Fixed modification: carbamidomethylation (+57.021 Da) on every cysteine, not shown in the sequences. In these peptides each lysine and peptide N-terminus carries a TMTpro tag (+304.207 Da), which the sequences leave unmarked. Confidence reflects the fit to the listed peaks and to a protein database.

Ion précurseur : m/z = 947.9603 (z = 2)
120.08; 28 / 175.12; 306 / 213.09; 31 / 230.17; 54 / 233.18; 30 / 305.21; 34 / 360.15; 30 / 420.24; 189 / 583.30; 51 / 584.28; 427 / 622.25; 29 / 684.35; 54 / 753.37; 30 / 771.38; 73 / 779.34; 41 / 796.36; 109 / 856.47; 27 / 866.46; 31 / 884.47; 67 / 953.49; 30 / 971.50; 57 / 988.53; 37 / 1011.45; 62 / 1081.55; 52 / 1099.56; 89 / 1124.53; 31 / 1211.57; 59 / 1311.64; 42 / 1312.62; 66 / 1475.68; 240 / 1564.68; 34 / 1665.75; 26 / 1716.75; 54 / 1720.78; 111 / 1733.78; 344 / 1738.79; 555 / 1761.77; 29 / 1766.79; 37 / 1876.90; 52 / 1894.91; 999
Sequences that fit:
  DYTSLSQPDFFDR - 99%
Modified residues: only the fixed ones
Cleavages seen: 9 of 12
Protein match: Collagen alpha-2(VI) chain (COL6A2, A0A9F2RAC5)
Residues: 719-731
Taxon: Python bivittatus
Neutral mass: 1893.906 Da
Order not shown by the fragments: P8-D9, F10-D12
Peak identities: y1 = 175.12 | y4 = 584.28 | y6 = 796.36 | y8 = 1011.45 | y9 = 1124.53 | y10 = 1211.57 | y11 = 1312.62 | y12 = 1475.68 | b1 = 420.24 | b2 = 583.30 | b3 = 684.35 | b4 = 771.38 | b5 = 884.47 | b6 = 971.50 | b7 = 1099.56 | b9 = 1311.64 | y6-NH3 = 779.34 | b4-H2O = 753.37 | b5-H2O = 866.46 | b6-H2O = 953.49 | b7-H2O = 1081.55 | a5 = 856.47 | p = 1894.91 | int. PD = 213.09 | int. PDF = 360.15 | int. PDFFD = 622.25 | imm. F = 120.08 | intact tag = 305.21

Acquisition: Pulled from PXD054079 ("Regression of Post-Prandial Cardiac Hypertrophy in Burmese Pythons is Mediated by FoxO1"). The sample comes from Python bivittatus. Sample details: material: heart ventricle tissue; mixed: pooled feeding timepoints (TMT multiplex). Digestion was done with trypsin. Run on Q Exactive HF-X. The peak lists were processed by MaxQuant, which moves fragments of known charge to their 1+ m/z.